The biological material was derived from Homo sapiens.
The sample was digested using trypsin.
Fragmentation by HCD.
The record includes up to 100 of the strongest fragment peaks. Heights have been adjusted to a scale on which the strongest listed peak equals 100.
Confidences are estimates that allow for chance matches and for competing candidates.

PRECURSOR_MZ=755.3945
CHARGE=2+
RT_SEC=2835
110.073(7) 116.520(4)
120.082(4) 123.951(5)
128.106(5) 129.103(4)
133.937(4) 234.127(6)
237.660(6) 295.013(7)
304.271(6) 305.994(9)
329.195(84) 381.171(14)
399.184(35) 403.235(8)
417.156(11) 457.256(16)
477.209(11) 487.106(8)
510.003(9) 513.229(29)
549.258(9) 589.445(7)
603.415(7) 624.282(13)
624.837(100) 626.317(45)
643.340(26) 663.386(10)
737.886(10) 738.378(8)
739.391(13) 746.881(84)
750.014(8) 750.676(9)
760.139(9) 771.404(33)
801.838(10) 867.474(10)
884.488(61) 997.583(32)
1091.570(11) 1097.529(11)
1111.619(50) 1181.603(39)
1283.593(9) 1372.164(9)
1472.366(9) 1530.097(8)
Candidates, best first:
* NFHNILQWQPGR - near certain
Mods: none
Monoisotopic mass: 1508.7637 Da
Precursor error: +7.1 ppm
Share of listed intensity explained: 73%
Taxon: Homo sapiens
Observed mass: 1508.774 Da
Fragment assignments:
110.073 immonium H
120.082 immonium F
234.127 a2
329.195 y3
381.171 b3-H2O
399.184 b3
457.256 y4
513.229 b4
624.837 y10++
626.317 b5
643.340 y5
739.391 b6
746.881 p-NH3++
771.404 y6
867.474 b7
884.488 y7
997.583 y8
1111.619 y9
1181.603 b9